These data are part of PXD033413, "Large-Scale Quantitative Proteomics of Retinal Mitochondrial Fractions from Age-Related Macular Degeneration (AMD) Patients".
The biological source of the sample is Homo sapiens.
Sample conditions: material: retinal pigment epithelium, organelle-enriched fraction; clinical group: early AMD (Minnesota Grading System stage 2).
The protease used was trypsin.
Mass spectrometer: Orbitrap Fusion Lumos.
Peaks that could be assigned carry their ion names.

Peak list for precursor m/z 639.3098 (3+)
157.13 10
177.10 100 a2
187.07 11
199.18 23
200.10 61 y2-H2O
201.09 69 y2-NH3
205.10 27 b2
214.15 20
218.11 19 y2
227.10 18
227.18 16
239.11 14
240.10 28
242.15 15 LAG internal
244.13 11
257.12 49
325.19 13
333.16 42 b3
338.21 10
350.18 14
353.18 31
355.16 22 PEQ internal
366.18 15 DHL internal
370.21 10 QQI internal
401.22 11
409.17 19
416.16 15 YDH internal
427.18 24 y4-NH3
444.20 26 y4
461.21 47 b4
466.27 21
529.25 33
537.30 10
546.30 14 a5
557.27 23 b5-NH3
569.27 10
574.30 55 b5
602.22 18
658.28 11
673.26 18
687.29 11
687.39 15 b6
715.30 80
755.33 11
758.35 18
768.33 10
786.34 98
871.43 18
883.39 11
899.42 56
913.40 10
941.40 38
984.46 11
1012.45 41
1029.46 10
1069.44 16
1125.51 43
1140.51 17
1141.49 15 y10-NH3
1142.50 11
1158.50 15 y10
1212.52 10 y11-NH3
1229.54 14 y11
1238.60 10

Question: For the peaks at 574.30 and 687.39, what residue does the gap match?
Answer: They sit 113.09 apart, and that matches leucine or isoleucine (L/I) (residue mass 113.08).

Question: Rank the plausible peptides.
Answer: GFQQILAGEYDHLPEQA [0.99]

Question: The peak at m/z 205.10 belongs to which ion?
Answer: The ion b2 accounts for m/z 205.10: the first 2 residues (GF), charge 1+.

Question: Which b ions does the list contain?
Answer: b2, b3, b4, b5 and b6.

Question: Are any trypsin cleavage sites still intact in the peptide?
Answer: No missed sites.

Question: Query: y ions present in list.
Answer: y2, y4, y10 and y11.